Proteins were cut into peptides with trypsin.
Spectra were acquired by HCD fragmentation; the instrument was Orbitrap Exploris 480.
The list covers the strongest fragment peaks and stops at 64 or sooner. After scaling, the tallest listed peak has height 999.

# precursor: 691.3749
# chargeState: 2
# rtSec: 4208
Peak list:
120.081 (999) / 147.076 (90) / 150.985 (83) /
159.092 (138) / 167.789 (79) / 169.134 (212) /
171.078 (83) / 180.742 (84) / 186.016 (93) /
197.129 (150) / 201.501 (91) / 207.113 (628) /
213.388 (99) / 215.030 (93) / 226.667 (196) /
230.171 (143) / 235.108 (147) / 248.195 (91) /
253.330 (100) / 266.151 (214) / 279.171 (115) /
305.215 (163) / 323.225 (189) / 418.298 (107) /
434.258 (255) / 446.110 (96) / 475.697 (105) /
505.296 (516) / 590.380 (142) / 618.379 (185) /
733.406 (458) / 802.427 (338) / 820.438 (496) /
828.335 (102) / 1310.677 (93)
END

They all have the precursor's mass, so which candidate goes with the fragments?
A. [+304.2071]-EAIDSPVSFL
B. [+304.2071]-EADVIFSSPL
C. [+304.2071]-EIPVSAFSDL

Candidate A: [+304.2071]-EAIDSPVSFL. For the b and y ions, the match counts are 6 for A, 2 for B and 1 for C.

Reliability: 0.99
Fragment matches:
120.081 imm F
169.134 PV-CO internal
197.129 PV internal
207.113 SF-CO internal
235.108 SF internal
279.171 y2
305.215 tag ion
434.258 b1
505.296 b2
590.380 a3
618.379 b3
733.406 b4
802.427 b5-H2O
820.438 b5